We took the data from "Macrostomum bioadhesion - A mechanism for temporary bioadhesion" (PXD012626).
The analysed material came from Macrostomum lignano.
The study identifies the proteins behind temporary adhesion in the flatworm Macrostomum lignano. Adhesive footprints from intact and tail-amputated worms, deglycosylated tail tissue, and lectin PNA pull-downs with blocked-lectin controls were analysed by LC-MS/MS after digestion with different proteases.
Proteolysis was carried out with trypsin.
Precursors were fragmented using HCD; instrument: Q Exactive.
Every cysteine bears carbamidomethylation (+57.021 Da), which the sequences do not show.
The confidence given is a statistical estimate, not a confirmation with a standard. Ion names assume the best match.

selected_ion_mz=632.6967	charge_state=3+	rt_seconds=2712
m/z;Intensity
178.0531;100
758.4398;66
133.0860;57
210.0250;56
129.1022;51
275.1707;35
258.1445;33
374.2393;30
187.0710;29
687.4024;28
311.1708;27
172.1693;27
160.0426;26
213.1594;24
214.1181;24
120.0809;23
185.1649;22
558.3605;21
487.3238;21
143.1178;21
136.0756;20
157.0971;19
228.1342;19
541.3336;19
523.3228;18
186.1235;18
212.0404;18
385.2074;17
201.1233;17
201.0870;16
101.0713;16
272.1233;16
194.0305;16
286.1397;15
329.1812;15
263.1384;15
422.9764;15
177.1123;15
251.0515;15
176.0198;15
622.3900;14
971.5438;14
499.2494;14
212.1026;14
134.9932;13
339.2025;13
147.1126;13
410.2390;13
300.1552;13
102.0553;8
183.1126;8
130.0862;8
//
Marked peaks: imm(Q) (101.07); imm(E) (102.06); a2 (129.10); y1-NH3 (130.09); y1 (147.11); b2 (157.10); b3 (228.13); y2-NH3 (258.14); AEA internal (272.12); y2 (275.17); VGE internal (286.14); VAE internal (300.16); b4-H2O (311.17); b4 (329.18); y3 (374.24); VGEV internal (385.21); b5-H2O (410.24); y4 (487.32); b6-H2O (523.32); b6 (541.33); y5 (558.36); b7-H2O (622.39); y6 (687.40); y7 (758.44); y9 (971.54)
Matches: {"VGATVLVGEVNVAEALVQK": "high, 99%"}
Mods: none; Intensity explained: 46%; Bond coverage: 12 of 18; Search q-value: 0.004; Order taken from the database: V1-G2, V5-L6, V7-V10, N11-V12